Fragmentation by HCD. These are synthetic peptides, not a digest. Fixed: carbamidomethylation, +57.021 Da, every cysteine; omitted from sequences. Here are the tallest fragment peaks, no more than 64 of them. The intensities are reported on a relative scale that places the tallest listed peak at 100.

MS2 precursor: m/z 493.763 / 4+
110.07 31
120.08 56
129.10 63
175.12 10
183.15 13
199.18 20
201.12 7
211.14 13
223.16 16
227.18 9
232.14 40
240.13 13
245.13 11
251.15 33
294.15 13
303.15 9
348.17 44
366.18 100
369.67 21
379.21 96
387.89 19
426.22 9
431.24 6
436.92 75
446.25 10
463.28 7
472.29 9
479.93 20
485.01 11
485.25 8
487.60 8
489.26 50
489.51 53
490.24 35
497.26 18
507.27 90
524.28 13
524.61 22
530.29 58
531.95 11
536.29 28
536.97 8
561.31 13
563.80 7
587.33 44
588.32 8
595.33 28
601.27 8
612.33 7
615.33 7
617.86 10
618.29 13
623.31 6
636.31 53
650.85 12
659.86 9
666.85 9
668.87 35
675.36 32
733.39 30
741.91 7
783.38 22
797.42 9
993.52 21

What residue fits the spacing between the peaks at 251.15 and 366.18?
Delta = 115.03; match: aspartate (D) (residue mass 115.03).

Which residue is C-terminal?
Arginine, symbol R.

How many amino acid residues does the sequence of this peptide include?
Peptide length = 16 residues.

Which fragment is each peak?
175.12 -> y1 +R; 232.14 -> y2 +G; 379.21 -> y3 +F; 507.27 -> y4 +Q; 636.31 -> y5 +E; 783.38 -> y6 +F; 993.52 -> y8 +PL; 497.26 -> y8(2+); 561.31 -> y9(2+) +K; 675.36 -> y11(2+) +DL; 536.29 -> y13(3+) +EK; 612.33 -> y15(3+) +LD; 251.15 -> b2 +HL; 366.18 -> b3 +D; 623.31 -> b5 +EK; 369.67 -> b6(2+) +D; 426.22 -> b7(2+) +L; 595.33 -> b10(2+) +KPL; 668.87 -> b11(2+) +F; 446.25 -> b11(3+); 733.39 -> b12(2+) +E; 489.26 -> b12(3+); 797.42 -> b13(2+) +Q; 531.95 -> b13(3+); 490.24 -> y4-NH3; 666.85 -> y11-NH3(2+); 348.17 -> b3-H2O; 303.15 -> b5-H2O(2+); 659.86 -> b11-H2O(2+); 223.16 -> a2; 489.51 -> prec-NH3(4+); 183.15 -> int PL-CO; 211.14 -> int PL; 110.07 -> Imm-H; 120.08 -> Imm-F

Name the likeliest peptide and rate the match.
HLDEKDLKPLFEQFGR (high, 99%)

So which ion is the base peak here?
That's b3 at m/z 366.18, in other words the first 3 residues (HLD), charge 1+.